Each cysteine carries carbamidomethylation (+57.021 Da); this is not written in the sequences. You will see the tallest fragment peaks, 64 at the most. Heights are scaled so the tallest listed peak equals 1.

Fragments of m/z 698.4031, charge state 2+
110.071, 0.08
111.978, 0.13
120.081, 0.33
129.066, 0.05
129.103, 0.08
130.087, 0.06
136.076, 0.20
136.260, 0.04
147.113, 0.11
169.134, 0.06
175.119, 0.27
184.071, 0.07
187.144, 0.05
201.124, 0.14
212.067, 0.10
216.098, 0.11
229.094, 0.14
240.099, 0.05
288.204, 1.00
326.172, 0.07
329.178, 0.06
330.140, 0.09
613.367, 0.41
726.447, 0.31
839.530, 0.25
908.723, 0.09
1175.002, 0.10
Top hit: NNTNLLIPLDIR (very high)
Modifications: none | Calculated mass: 1394.7882 Da | Error: +2.5 ppm | Intensity explained: 62% | Precursor neutral mass: 1394.792 Da | Residues the ladder does not order: N4-L5, P8-D10
Peaks accounted for: y_2 (288.204), y_5 (613.367), y_6 (726.447), y_1 (175.119), y_7 (839.530), b_2 (229.094), int NT (216.098), b_2-NH3 (212.067), b_3 (330.140), int PLD (326.172)

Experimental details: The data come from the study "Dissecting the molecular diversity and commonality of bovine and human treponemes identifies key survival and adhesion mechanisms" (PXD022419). Recorded for this sample: organism: Treponema pedis; material: cell pellet. Enzymatic digestion was performed using trypsin. Data were collected on Q Exactive.